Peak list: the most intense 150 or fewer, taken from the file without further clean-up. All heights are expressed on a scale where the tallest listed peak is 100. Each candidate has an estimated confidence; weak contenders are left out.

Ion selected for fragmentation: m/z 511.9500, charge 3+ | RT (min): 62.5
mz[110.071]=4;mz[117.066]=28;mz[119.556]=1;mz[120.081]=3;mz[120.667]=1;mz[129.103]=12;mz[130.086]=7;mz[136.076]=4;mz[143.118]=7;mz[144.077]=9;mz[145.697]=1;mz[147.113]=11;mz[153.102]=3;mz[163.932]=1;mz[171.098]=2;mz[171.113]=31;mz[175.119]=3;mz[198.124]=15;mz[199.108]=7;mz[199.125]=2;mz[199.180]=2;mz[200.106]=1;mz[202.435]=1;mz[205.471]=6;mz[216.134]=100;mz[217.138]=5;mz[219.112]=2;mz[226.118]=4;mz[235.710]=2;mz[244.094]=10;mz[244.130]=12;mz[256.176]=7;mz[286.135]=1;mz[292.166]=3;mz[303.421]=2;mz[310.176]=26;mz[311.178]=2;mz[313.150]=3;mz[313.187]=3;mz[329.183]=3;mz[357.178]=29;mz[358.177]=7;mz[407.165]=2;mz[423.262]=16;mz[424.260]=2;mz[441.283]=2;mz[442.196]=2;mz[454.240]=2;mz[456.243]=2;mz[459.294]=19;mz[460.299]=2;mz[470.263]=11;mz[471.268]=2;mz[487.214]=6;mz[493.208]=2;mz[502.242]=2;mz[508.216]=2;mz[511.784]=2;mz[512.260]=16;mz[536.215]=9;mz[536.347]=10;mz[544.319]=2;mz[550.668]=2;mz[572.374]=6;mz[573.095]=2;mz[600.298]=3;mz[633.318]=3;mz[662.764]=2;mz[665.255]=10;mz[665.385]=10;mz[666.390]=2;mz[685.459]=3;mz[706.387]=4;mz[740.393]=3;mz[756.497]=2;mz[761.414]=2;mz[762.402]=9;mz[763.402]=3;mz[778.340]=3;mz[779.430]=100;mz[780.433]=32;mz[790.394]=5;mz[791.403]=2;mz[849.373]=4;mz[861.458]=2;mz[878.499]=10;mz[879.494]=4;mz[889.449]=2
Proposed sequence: RVC[Trioxidation]EEIAIIPSKK
Confidence: low
Observed mass: 1532.828 Da
Fragment matches:
  120.081 b2-NH3++
  129.103 y1-H2O
  130.086 y1-NH3
  147.113 y1
  256.176 b2
  407.165 b3
  441.283 y4-H2O
  459.294 y4
  460.299 y4 isotope
  508.216 a4
  536.215 b4
  572.374 y5
  665.255 b5
  685.459 y6
  756.497 y7
  778.340 b6
  849.373 b7

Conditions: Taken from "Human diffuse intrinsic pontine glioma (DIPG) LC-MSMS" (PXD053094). The analysed material came from Homo sapiens. Experimental condition: material: anti-Flag immunoprecipitate from whole-cell lysate; extract: Flag affinity pull-down, SDS-PAGE gel bands. The digesting enzyme was trypsin. The instrument in this experiment was Q Exactive HF; ions were fragmented by HCD.